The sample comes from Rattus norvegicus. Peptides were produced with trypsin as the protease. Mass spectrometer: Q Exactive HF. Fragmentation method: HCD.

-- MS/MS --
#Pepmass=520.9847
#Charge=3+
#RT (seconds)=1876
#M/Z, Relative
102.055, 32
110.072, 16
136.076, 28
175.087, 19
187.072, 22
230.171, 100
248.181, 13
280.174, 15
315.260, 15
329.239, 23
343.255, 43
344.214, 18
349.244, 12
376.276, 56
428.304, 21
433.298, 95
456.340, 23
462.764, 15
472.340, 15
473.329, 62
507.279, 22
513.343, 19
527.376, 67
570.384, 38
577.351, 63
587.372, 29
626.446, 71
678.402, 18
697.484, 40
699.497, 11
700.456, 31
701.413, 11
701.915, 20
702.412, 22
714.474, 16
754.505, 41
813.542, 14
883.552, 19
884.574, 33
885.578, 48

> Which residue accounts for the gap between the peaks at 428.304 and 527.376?
Subtraction gives 99.072, which matches the residue mass of valine (V) (99.068).

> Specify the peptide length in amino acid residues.
Number of residues: 12.

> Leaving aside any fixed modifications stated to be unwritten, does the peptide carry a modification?
Yes, report a TMT 6/10/11-plex tag on the N-terminus and a TMT 6/10/11-plex tag on K12.

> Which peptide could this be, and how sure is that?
{"(+229.16)-VVVVAGETGSGK(+229.16)": "99%"}

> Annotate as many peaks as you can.
Imm-E (102.055) | internal GE (187.072) | whole tag (230.171) | y4-H2O++ (280.174) | b1 (329.239) | y1 (376.276) | b2 (428.304) | y2 (433.298) | b3 (527.376) | y4 (577.351) | b4 (626.446) | y5 (678.402) | b5 (697.484) | b6 (754.505) | b7 (883.552)